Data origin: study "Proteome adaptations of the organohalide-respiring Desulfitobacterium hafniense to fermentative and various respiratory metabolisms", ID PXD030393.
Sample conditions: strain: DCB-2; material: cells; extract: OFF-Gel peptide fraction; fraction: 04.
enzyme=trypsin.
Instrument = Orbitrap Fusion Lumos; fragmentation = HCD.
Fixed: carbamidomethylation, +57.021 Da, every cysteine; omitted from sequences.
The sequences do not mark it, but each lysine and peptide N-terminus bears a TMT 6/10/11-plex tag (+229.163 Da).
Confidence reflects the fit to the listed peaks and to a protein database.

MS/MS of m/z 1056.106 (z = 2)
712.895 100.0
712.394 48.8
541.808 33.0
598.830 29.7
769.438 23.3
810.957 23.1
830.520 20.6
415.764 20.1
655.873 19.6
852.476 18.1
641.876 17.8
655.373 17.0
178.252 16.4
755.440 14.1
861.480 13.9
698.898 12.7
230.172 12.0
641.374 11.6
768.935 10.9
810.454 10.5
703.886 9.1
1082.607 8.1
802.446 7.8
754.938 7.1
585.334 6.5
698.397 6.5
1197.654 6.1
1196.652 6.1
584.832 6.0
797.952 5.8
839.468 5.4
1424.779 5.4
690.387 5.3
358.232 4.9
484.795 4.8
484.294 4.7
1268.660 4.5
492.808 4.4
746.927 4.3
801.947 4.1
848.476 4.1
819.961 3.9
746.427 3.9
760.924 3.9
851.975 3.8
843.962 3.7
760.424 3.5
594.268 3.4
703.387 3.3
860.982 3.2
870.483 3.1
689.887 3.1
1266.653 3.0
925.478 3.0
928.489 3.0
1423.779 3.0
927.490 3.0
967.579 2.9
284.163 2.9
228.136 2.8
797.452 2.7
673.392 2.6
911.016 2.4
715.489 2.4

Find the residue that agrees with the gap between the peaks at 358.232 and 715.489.
For a gap of 357.257, the match is lysine (K) with a TMT 6/10/11-plex tag, with residue mass 357.258.

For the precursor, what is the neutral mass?
2110.197 Da, obtained as 2 × (m/z − 1.00728).

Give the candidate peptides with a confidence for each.
QKDHDNLNITTVAAL, very high, 99%

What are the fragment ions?
358.232 b1, 715.489 b2, 830.520 b3, 967.579 b4, 1082.607 b5, 1196.652 b6, 655.373 b7++, 1423.779 b8, 712.394 b8++, 768.935 b9++, 703.387 b8-H2O++, 703.886 b8-NH3++, 760.424 b9-NH3++, 810.454 b10-H2O++, 860.982 b11-H2O++, 230.172 whole tag, 655.873 b7++ iso1, 760.924 b9-NH3++ iso1, 1197.654 b6 iso1

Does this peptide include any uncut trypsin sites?
The enzyme failed to cut after K2, giving a count of 1.

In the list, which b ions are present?
b1, b2, b3, b4, b5, b6, b7, b8 and b9.

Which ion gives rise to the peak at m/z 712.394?
The signal at m/z 712.394 is annotated b8++: the first 8 residues (QKDHDNLN), charge 2+.

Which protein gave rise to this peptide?
Peptidoglycan-binding LysM (Dhaf_2242, B8FSR2), residues 158 to 172.